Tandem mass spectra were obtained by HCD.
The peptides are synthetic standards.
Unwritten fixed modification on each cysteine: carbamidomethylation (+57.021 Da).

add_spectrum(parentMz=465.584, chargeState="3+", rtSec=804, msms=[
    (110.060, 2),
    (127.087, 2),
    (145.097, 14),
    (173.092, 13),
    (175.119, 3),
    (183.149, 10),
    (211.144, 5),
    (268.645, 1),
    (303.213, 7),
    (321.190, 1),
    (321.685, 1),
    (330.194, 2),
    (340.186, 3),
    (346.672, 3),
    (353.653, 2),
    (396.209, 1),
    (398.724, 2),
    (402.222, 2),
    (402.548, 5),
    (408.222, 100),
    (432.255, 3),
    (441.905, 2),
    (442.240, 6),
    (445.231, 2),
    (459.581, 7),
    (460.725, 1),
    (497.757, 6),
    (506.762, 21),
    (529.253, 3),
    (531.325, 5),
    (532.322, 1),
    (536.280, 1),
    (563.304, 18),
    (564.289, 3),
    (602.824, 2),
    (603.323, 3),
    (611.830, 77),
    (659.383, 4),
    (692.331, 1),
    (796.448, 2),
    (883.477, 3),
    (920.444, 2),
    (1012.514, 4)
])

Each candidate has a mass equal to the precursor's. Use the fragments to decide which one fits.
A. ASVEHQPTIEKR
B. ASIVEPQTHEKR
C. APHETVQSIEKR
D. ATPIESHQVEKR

Option D.

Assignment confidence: near certain
Ion assignments: 175.119 is y1, 303.213 is y2, 432.255 is y3, 531.325 is y4, 659.383 is y5, 330.194 is y5(2+), 796.448 is y6, 398.724 is y6(2+), 883.477 is y7, 442.240 is y7(2+), 1012.514 is y8, 506.762 is y8(2+), 563.304 is y9(2+), 611.830 is y10(2+), 408.222 is y10(3+), 441.905 is y11(3+), 173.092 is b2, 321.190 is y5-H2O(2+), 321.685 is y5-NH3(2+), 497.757 is y8-H2O(2+), 602.824 is y10-H2O(2+), 603.323 is y10-NH3(2+), 145.097 is a2, 459.581 is parent-H2O(3+), 183.149 is internal PI-CO, 211.144 is internal PI, 340.186 is internal PIE, 692.331 is internal PIESHQ